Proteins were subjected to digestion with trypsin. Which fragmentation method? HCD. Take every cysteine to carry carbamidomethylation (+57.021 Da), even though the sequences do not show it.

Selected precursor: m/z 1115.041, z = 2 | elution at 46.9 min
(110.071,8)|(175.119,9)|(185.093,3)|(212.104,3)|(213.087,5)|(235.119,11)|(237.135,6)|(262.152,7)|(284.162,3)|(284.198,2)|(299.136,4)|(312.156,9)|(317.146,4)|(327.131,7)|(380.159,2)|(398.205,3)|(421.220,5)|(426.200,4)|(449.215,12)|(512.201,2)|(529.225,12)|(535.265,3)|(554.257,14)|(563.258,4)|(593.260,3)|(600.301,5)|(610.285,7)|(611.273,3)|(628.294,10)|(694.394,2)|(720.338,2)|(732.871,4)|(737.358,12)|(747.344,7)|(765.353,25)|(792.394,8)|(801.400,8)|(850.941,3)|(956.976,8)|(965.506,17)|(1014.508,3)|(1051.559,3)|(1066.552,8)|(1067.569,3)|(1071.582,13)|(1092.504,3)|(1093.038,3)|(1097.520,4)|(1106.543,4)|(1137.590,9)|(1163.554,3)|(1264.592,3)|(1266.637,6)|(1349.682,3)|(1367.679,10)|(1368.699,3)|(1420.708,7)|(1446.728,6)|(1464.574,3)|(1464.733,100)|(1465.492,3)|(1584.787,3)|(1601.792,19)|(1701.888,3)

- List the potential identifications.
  {"TTNPDVHPTEATPSSTFTGIR": "99%"}

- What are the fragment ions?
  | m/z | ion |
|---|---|
| 110.07 | H immonium |
| 175.12 | y1 |
| 185.09 | b2-H2O |
| 212.10 | NP internal |
| 213.09 | PD internal |
| 235.12 | HP internal |
| 237.14 | VH internal |
| 299.14 | b3-H2O |
| 312.16 | PDV internal |
| 317.15 | b3 |
| 327.13 | NPD internal |
| 426.20 | NPDV internal |
| 449.22 | PDVH internal |
| 512.20 | b5-NH3 |
| 529.23 | b5 |
| 600.30 | a6 |
| 610.29 | b6-H2O |
| 611.27 | b6-NH3 |
| 628.29 | b6 |
| 694.39 | y6 |
| 732.87 | y14^2 |
| 737.36 | a7 |
| 747.34 | b7-H2O |
| 765.35 | b7 |
| 792.39 | y15-H2O^2 |
| 801.40 | y15^2 |
| 850.94 | y16^2 |
| 956.98 | y18^2 |
| 965.51 | y9 |
| 1066.55 | y10 |
| 1092.50 | b10 |
| 1137.59 | y11 |
| 1264.59 | b12 |
| 1266.64 | y12 |
| 1349.68 | y13-H2O |
| 1367.68 | y13 |
| 1446.73 | y14-H2O |
| 1464.73 | y14 |
| 1601.79 | y15 |

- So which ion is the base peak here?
  Ion y14 is the peak at m/z 1464.733: the last 14 residues (PTEATPSSTFTGIR), charge 1+.